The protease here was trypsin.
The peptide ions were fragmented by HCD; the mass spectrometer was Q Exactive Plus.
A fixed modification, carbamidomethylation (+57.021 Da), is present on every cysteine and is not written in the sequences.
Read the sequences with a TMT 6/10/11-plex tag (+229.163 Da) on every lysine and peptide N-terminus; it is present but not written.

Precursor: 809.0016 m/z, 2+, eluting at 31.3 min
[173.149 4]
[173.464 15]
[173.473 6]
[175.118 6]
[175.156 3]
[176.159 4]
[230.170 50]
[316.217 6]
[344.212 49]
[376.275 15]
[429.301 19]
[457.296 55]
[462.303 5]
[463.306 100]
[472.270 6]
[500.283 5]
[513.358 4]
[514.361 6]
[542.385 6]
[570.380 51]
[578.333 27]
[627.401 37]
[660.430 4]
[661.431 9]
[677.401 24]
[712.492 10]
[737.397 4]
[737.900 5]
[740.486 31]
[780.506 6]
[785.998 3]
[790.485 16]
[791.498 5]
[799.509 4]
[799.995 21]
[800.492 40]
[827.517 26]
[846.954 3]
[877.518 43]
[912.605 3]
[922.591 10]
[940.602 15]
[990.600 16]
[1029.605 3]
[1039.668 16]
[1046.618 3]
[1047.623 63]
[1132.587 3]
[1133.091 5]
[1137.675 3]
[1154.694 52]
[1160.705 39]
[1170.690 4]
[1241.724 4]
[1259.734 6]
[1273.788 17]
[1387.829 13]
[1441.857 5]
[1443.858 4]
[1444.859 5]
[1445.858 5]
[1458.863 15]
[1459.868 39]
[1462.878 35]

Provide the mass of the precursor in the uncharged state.
Take the m/z, subtract 1.00728, multiply what remains by 2, and you get 1615.989 Da.

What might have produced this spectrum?
NLLGLSLVDSK, near certain, 99%

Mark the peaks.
{"230.170": "cleaved tag", "316.217": "a1", "344.212": "b1", "376.275": "y1", "429.301": "a2", "457.296": "b2", "463.306": "y2", "542.385": "a3", "570.380": "b3", "578.333": "y3", "627.401": "b4", "677.401": "y4", "712.492": "a5", "740.486": "b5", "790.485": "y5", "799.995": "prec-H2O^2", "800.492": "prec-NH3^2", "827.517": "b6", "877.518": "y6", "912.605": "a7", "922.591": "b7-H2O", "940.602": "b7", "990.600": "y7", "1029.605": "y8-H2O", "1039.668": "b8", "1047.623": "y8", "1137.675": "b9-NH3", "1154.694": "b9", "1160.705": "y9", "1241.724": "b10", "1273.788": "y10"}

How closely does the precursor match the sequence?
The calculated m/z is 809.0030, so the error is -1.7 ppm.